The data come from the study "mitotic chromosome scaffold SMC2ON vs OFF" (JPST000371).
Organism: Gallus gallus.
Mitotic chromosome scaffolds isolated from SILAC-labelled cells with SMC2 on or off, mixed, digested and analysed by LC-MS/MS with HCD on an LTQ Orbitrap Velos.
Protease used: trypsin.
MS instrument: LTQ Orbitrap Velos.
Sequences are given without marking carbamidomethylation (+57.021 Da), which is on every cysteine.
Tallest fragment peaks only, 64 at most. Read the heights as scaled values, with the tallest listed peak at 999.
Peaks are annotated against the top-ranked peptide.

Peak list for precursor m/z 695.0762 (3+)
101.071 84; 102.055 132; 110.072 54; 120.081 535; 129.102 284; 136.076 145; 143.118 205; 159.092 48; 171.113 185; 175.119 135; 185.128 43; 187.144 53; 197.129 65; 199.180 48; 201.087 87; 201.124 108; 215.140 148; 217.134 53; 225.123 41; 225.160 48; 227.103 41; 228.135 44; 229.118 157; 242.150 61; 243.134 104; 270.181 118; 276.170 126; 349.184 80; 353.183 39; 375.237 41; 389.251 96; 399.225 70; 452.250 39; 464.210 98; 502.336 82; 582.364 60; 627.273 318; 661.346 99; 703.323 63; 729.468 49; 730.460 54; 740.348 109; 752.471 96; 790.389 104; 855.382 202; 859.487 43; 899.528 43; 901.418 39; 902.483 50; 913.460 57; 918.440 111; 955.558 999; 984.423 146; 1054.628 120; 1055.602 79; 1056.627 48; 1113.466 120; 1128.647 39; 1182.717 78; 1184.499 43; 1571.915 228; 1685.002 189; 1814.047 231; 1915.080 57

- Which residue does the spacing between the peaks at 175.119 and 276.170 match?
  Delta = 101.051; match: threonine (T) (residue mass 101.048).

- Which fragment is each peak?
  y8	955.558
F immonium	120.081
y15	1814.047
y13	1571.915
a2	143.118
y14	1685.002
b2	171.113
VE internal	229.118
IT internal	215.140
y1	175.119
E immonium	102.055
y2	276.170
y9	1054.628
b3	270.181
VE-CO internal	201.124
EI internal	243.134
y3	389.251
y4	502.336
y10	1182.717
b4	399.225
VP internal	197.129
IT-CO internal	187.144
y6	729.468
NI internal	228.135
PE internal	227.103
EI-H2O internal	225.123
FKV internal	375.237

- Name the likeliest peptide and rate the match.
  GLVEIELFKVPENIIITR 0.99

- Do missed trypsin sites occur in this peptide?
  After K9; 1 in total.

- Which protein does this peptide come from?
  Structural maintenance of chromosomes protein 5 (SMC5, Q5ZJY5), residues 100 to 117.

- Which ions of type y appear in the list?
  y1, y2, y3, y4, y6, y8, y9, y10, y13, y14 and y15.